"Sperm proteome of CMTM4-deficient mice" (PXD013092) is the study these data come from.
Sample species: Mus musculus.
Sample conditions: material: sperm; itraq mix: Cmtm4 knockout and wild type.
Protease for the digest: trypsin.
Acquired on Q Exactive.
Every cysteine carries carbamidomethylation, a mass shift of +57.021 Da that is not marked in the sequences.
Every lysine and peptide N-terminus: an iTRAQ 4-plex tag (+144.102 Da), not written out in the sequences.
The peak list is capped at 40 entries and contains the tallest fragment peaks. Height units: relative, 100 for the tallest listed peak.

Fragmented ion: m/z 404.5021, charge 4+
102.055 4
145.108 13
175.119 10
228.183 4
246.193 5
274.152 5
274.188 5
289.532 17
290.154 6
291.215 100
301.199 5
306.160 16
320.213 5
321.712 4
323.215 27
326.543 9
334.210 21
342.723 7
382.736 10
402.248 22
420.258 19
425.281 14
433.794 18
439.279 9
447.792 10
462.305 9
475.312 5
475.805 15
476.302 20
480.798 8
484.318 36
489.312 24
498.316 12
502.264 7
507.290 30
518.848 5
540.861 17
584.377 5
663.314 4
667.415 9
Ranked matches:
1. RLNRPLTLSEK (confidence 99%)
Mods: only the fixed ones; Chemical formula: C65[13C]6H127N21[15N]2O19; Calculated mass: 1613.9821 Da; Precursor mass error: -1.7 ppm; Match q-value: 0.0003; Protein match: Aconitate hydratase, mitochondrial (Aco2, Q99KI0); Neutral mass: 1613.979 Da; Order taken from the database: R1-R4, P5-L6
What each peak is: 291.22: y1, 420.26: y2, 507.29: y3, 342.72: b4++, 447.79: b6++, 498.32: b7++, 274.19: y1-NH3, 402.25: y2-H2O, 667.42: b4-NH3, 334.21: b4-NH3++, 382.74: b5-NH3++, 439.28: b6-NH3++, 489.31: b7-H2O++, 102.06: Imm-E, 145.11: whole tag